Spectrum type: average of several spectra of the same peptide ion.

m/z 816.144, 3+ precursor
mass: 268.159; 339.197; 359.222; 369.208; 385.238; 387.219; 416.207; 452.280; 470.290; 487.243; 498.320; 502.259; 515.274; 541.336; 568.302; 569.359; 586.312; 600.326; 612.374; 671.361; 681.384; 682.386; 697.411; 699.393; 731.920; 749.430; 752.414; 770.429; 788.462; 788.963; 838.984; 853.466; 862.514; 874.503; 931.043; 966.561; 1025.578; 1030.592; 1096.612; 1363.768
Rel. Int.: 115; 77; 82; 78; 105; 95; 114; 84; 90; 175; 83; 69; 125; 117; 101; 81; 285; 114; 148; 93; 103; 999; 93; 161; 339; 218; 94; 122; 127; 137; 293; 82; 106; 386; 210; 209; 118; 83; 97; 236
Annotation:
541.336	y5
612.374	y6 +A
749.430	y7 +H
862.514	y8 +I
1025.578	y9 +Y
1096.612	y10 +A
1363.768	y13 +PGL
682.386	y13(2+)
731.920	y14(2+) +V
788.462	y15(2+) +L
838.984	y16(2+) +T
874.503	y17(2+) +A
931.043	y18(2+) +L
966.561	y19(2+) +A
387.219	b4
515.274	b5 +Q
586.312	b6 +A
699.393	b7 +L
770.429	b8 +A
369.208	b4-18
568.302	b6-18
681.384	b7-18
752.414	b8-18
853.466	b9-18
359.222	a4
268.159	int. PGL
339.197	int. PGLA
385.238	int. ATLV
416.207	int. SSLQ
502.259	int. PGLAY
788.963	y15(2+) 13C
Candidates: {"VSSLQALATLVPGLAYIHAGPVLR": "99%"}
Molecular formula: C113H188N30O30
Monoisotopic mass: 2445.4108 Da
Cleavages seen: 14 of 23

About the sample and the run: The sample was taken from Zea mays. Precursor fragmentation: CID.